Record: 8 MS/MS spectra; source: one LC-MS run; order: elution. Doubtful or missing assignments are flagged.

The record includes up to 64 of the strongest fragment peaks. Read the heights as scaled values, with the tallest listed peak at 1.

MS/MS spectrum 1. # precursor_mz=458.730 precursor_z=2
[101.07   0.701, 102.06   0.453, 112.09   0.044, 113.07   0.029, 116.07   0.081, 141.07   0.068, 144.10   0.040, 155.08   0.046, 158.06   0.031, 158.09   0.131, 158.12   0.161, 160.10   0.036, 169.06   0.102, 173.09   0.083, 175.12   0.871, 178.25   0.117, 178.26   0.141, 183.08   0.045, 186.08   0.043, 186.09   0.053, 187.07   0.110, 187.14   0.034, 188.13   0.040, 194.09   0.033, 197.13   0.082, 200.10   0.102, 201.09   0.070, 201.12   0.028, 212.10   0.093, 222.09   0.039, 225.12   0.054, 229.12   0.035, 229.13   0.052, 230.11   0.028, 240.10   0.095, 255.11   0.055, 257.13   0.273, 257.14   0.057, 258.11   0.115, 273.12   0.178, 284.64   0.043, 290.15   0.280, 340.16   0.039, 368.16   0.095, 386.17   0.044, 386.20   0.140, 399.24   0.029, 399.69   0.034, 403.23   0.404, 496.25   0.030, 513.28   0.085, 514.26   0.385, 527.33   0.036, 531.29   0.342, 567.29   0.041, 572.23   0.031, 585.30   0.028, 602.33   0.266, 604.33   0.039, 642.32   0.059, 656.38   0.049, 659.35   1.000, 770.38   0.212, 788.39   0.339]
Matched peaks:
y1: 175.12
y2: 290.15
y3: 403.23
y4: 531.29
y5: 602.33
y6: 659.35
y7: 788.39
b3: 258.11
b5: 386.17
y1-17: 158.09
y2-17: 273.12
y3-17: 386.20
y4-18: 513.28
y4-17: 514.26
y4-18^2: 257.14
y5-17: 585.30
y6-17: 642.32
y7-18: 770.38
b3-18: 240.10
b5-18: 368.16
a2: 101.07
a3: 230.11
EG-18 internal: 169.06
AE-28 internal: 173.09
AE-18 internal: 183.08
EG internal: 187.07
AQ internal: 200.10
AE internal: 201.09
LD-28 internal: 201.12
LD internal: 229.12
GAQ internal: 257.13
immonium E: 102.06
immonium R-17: 112.09
Best candidate: GAEGAQLDR
Conf.: 0.99
Runners-up: none

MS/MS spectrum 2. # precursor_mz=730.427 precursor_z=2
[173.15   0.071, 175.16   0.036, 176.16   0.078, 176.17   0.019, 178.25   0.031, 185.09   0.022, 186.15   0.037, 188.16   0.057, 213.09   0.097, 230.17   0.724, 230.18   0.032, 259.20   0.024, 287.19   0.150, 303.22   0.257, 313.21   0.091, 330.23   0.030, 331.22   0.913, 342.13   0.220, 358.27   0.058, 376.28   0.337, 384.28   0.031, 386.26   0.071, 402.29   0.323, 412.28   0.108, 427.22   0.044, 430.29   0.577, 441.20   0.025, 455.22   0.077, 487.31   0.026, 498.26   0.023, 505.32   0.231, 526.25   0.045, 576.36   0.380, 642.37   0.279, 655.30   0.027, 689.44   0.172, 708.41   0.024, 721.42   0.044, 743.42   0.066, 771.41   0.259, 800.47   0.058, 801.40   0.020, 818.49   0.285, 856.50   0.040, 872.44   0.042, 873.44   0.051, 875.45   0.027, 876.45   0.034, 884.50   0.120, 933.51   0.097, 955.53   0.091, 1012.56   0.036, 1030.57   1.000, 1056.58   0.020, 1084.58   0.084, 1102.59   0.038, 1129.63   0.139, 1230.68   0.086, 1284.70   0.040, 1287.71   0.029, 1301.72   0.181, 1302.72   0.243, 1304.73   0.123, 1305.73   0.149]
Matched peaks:
y1: 376.28
y2: 505.32
y3: 576.36
y4: 689.44
y5: 818.49
y6: 933.51
y7: 1030.57
y8: 1129.63
b1: 331.22
b2: 430.29
b4: 642.37
b5: 771.41
b6: 884.50
b7: 955.53
b8: 1084.58
y1-18: 358.27
y2-18: 487.31
y5-18: 800.47
y7-18: 1012.56
b2-18: 412.28
a1: 303.22
a2: 402.29
a5: 743.42
a6: 856.50
a8: 1056.58
parent-18^2: 721.42
PD-28 internal: 185.09
PD internal: 213.09
PDE internal: 342.13
VPDE internal: 441.20
PDEI internal: 455.22
PDEIA internal: 526.25
PDEIAE internal: 655.30
whole tag: 230.17
Best candidate: [TMT6plex]-TVPDEIAEK[TMT6plex]
Conf.: 0.99
Runners-up: none

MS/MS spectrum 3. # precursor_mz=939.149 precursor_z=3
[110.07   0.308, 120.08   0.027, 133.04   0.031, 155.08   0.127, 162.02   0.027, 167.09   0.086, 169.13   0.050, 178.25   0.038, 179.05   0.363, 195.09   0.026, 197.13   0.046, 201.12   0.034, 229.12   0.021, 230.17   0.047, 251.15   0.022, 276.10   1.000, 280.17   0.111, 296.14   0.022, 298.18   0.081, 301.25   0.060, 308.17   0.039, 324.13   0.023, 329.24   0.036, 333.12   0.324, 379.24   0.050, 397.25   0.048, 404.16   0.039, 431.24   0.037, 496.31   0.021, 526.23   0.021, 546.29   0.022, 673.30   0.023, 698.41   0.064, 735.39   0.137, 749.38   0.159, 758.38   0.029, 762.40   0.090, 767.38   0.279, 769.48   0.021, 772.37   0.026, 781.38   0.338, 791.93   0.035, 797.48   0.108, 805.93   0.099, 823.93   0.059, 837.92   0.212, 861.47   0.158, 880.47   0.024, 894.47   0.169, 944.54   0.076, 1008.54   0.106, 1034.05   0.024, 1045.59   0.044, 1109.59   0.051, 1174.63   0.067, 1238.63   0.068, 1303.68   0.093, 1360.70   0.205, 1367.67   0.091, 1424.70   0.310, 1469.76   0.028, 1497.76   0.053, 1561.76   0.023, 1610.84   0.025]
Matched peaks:
y1: 179.05
y2: 276.10
y3: 333.12
y4: 404.16
b1: 329.24
b5: 762.40
b6: 861.47
b7: 1008.54
b8: 1109.59
b9: 1238.63
b10: 1367.67
b11: 1424.70
b12: 1561.76
b12^2: 781.38
b13^2: 837.92
b14^2: 894.47
b5-64: 698.41
b6-64: 797.48
b7-64: 944.54
b8-64: 1045.59
b9-64: 1174.63
b10-64: 1303.68
b11-64: 1360.70
b12-64: 1497.76
b12-18^2: 772.37
b13-64: 1610.84
b17-18^2: 1034.05
a1: 301.25
GP internal: 155.08
GH-28 internal: 167.09
PV-28 internal: 169.13
GH internal: 195.09
PV internal: 197.13
VT internal: 201.12
VE internal: 229.12
HL internal: 251.15
PVT-18 internal: 280.17
PVT internal: 298.18
GHL internal: 308.17
EGH internal: 324.13
PVTV internal: 397.25
PVTVV internal: 496.31
immonium H: 110.07
immonium F: 120.08
immonium C(cam): 133.04
whole tag: 230.17
Best candidate: [TMT6plex]-VGM[Oxidation]TQVFTEEGHLIPVTVVEAGPC[Carbamidomethyl]
Conf.: 0.99
Runners-up: none

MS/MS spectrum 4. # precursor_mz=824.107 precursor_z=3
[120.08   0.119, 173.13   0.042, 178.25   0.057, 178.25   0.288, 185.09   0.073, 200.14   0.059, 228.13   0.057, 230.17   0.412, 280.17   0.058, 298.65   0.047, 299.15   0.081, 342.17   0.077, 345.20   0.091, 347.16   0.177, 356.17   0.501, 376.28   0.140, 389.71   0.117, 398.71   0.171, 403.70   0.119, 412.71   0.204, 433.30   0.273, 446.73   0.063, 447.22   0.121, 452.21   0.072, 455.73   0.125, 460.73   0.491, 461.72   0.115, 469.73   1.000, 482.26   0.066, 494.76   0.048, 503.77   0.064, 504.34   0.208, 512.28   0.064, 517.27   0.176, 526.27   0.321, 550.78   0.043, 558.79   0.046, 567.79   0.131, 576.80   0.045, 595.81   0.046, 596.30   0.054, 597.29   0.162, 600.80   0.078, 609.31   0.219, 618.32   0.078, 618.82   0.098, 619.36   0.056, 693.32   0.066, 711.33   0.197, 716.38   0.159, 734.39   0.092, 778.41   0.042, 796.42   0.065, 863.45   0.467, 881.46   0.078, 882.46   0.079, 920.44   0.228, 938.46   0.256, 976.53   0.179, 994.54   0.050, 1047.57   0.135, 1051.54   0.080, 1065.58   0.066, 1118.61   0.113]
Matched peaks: nothing assigned
Best candidate: unknown

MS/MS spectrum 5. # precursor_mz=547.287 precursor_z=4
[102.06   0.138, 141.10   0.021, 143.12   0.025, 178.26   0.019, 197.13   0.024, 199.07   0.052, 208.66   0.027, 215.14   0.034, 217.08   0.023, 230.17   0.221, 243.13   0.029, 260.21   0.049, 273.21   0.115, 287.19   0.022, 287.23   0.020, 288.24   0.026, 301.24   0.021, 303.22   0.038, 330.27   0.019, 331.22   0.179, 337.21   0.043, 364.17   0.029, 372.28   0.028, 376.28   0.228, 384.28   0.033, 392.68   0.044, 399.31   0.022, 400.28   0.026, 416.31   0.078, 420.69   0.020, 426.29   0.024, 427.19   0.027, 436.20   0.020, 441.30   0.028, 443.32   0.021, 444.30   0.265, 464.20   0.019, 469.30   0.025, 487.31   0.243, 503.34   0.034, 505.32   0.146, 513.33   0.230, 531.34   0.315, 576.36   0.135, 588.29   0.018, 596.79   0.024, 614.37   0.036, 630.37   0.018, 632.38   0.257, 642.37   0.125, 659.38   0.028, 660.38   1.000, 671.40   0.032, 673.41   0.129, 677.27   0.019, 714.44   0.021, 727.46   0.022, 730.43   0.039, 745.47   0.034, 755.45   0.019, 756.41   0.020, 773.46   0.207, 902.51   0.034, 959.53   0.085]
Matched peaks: nothing assigned
Best candidate: unknown

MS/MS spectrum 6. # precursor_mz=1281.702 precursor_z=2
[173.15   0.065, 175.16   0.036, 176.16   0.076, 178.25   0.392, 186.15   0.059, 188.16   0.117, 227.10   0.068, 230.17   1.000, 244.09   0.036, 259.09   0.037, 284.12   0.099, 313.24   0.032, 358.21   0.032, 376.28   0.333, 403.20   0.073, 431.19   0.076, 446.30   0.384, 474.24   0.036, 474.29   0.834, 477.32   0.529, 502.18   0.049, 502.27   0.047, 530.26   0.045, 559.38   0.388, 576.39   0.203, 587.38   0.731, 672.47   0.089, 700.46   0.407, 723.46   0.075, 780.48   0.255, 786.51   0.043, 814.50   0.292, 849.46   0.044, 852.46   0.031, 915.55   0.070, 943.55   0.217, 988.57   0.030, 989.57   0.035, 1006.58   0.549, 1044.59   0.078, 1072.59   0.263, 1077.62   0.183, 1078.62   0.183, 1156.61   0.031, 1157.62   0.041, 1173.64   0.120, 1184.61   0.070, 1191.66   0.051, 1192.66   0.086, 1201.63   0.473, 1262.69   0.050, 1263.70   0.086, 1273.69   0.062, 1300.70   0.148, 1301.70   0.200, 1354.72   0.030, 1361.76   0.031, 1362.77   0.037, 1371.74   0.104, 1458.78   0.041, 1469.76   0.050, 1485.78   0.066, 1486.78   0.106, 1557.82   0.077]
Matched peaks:
y1: 376.28
y2: 477.32
y3: 576.39
y4: 723.46
y5: 780.48
y7: 1006.58
y8: 1077.62
y9: 1191.66
y10: 1262.69
y11: 1361.76
b2: 474.29
b3: 587.38
b4: 700.46
b5: 814.50
b6: 943.55
b7: 1072.59
b8: 1201.63
b9: 1300.70
b10: 1371.74
b11: 1485.78
y7-18: 988.57
y9-18: 1173.64
b8-17: 1184.61
b10-17: 1354.72
a2: 446.30
a3: 559.38
a4: 672.47
a5: 786.51
a6: 915.55
a7: 1044.59
PE internal: 227.10
NE internal: 244.09
EE internal: 259.09
PEG internal: 284.12
PEGF internal: 431.19
NEEE internal: 502.18
PEGFV internal: 530.26
whole tag: 230.17
y7-18 iso1: 989.57
y8 iso1: 1078.62
b9 iso1: 1301.70
y11 iso1: 1362.77
b11 iso1: 1486.78
Best candidate: [TMT6plex]-PFLLNEEEVANAPEGFVTK[TMT6plex]
Conf.: 0.99
Runners-up: none

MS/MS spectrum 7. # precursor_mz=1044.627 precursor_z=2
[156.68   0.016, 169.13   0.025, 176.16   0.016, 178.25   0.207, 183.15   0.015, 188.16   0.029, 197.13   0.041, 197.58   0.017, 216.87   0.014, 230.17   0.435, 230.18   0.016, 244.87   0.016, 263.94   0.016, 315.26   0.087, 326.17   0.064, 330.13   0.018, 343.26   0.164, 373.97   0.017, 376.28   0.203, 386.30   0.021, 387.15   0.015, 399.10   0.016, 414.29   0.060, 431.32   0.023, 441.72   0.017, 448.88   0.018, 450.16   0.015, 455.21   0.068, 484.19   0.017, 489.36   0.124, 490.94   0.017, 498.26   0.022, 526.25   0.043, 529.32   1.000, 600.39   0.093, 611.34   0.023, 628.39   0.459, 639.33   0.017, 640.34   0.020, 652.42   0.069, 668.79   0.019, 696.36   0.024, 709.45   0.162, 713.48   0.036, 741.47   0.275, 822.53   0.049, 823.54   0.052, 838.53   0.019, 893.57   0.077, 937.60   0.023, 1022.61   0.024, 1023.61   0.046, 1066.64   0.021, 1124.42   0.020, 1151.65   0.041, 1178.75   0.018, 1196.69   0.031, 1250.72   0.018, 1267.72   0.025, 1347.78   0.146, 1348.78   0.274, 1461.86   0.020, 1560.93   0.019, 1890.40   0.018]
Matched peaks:
y1: 376.28
y2: 489.36
y3: 652.42
y4: 709.45
y5: 822.53
y6: 893.57
y7: 1022.61
y8: 1151.65
y9: 1250.72
y10: 1347.78
b1: 343.26
b2: 414.29
b3: 529.32
b4: 628.39
b5: 741.47
b6: 838.53
b7: 937.60
b8: 1066.64
a1: 315.26
a2: 386.30
a4: 600.39
a5: 713.48
PV-28 internal: 169.13
PV internal: 197.13
PVE internal: 326.17
EEA internal: 330.13
PVEE internal: 455.21
PVEEA internal: 526.25
PVEEAL internal: 639.33
whole tag: 230.17
y5 iso1: 823.54
Best candidate: [TMT6plex]-LAN[Deamidated]VIPVEEALGYLK[TMT6plex]
Conf.: 0.99
Runners-up: none

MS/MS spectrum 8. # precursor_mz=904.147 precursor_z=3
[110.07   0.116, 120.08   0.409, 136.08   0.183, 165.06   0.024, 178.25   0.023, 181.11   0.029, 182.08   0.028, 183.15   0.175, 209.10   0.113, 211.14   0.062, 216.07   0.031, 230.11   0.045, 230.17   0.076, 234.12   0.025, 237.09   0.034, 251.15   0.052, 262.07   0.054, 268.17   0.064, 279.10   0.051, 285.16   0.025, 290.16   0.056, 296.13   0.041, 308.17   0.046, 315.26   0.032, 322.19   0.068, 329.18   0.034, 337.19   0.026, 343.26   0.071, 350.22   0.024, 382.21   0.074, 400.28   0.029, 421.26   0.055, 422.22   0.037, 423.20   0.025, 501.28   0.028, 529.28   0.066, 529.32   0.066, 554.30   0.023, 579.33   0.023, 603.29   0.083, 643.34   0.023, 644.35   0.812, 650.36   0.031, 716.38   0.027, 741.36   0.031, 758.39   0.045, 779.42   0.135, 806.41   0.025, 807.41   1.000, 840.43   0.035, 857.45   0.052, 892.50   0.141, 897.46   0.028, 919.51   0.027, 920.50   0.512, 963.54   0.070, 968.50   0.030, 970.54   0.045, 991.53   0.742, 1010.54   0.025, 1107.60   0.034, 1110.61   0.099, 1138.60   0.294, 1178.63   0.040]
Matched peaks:
y1: 182.08
y2: 296.13
y5: 603.29
y6: 716.38
b1: 343.26
b2: 400.28
b3: 529.32
b4: 644.35
b5: 807.41
b6: 920.50
b7: 991.53
b8: 1138.60
y2-17: 279.10
a1: 315.26
a5: 779.42
a6: 892.50
a7: 963.54
a8: 1110.61
HA-28 internal: 181.11
PL-28 internal: 183.15
HA internal: 209.10
PL internal: 211.14
TQ internal: 230.11
IH internal: 251.15
PLG internal: 268.17
LGN internal: 285.16
HAV internal: 308.17
IHA internal: 322.19
TQV internal: 329.18
VIH internal: 350.22
PLGN internal: 382.21
VIHA internal: 421.26
HAVN internal: 422.22
PLGNF internal: 529.28
immonium H: 110.07
immonium F: 120.08
immonium Y: 136.08
whole tag: 230.17
Best candidate: [TMT6plex]-IGEDYIAFPLGNFTQVIHAVNY
Conf.: 0.99
Runners-up: none

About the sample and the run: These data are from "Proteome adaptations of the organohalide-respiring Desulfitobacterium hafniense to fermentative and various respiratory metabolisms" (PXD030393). Organism: Desulfitobacterium hafniense DCB-2. Sample details: strain: DCB-2; material: cells; extract: OFF-Gel peptide fraction; fraction: 01. Enzymatic digestion was performed using trypsin. Precursors were fragmented using HCD; instrument: Orbitrap Fusion Lumos.